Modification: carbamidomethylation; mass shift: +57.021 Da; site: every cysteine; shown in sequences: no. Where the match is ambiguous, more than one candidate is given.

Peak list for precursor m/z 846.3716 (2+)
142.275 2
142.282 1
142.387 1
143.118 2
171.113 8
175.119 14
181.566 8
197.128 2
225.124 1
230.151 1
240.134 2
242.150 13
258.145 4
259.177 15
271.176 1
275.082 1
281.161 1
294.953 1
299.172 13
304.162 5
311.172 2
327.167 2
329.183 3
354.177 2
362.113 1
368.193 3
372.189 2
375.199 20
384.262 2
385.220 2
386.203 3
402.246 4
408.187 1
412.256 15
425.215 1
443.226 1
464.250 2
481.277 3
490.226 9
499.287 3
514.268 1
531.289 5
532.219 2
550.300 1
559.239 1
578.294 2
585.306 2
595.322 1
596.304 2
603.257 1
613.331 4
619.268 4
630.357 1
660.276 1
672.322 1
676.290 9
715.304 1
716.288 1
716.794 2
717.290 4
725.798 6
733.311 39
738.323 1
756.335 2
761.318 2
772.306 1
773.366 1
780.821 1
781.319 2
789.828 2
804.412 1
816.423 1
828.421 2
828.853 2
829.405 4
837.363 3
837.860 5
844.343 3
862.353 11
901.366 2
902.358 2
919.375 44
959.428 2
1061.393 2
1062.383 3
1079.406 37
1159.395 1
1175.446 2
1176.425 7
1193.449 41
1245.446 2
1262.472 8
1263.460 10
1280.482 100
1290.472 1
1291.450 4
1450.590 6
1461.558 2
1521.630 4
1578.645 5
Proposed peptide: LGAK[Acetyl]SNCGEGGEDAER
Certainty: 99%
Mods: acetylation on K4
Calculated monoisotopic mass: 1690.7217 Da
Precursor mass error: +4.1 ppm
Matched intensity: 85%
Measured neutral mass: 1690.729 Da
Marked peaks:
a2	143.118
b2	171.113
y1	175.119
int K[Acetyl]S-CO	230.151
int K[Acetyl]S-H2O	240.134
b3	242.150
int K[Acetyl]S	258.145
int NC	275.082
int GAK[Acetyl]	299.172
y2	304.162
int AK[Acetyl]S-H2O	311.172
int AK[Acetyl]S	329.183
int K[Acetyl]SN-H2O	354.177
int SNC	362.113
int K[Acetyl]SN	372.189
y3	375.199
a4	384.262
int GAK[Acetyl]S	386.203
b4	412.256
int AK[Acetyl]SN	443.226
b5-H2O	481.277
y4	490.226
b5	499.287
int K[Acetyl]SNC	532.219
b6-H2O	595.322
b6-NH3	596.304
b6	613.331
y5	619.268
y6	676.290
y7-H2O	715.304
y7-NH3	716.288
y13-H2O++	716.794
y13-NH3++	717.290
y13++	725.798
y7	733.311
b7-NH3	756.335
y14++	761.318
b7	773.366
y15-H2O++	780.821
y15-NH3++	781.319
y15++	789.828
parent-H2O++	837.363
parent-NH3++	837.860
y8-H2O	844.343
y8	862.353
y9-H2O	901.366
y9-NH3	902.358
y9	919.375
b9	959.428
y10-H2O	1061.393
y10-NH3	1062.383
y10	1079.406
y11-H2O	1175.446
y11-NH3	1176.425
y11	1193.449
y12-H2O	1262.472
y12-NH3	1263.460
y12	1280.482
y13	1450.590
y14	1521.630
y15	1578.645

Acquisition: The biological source of the sample is Saccharomyces cerevisiae. The sample: material: cells; medium: medium lacking leucine and uracil. Peptides were produced with trypsin as the protease. Fragmentation: HCD; instrument: Orbitrap Eclipse.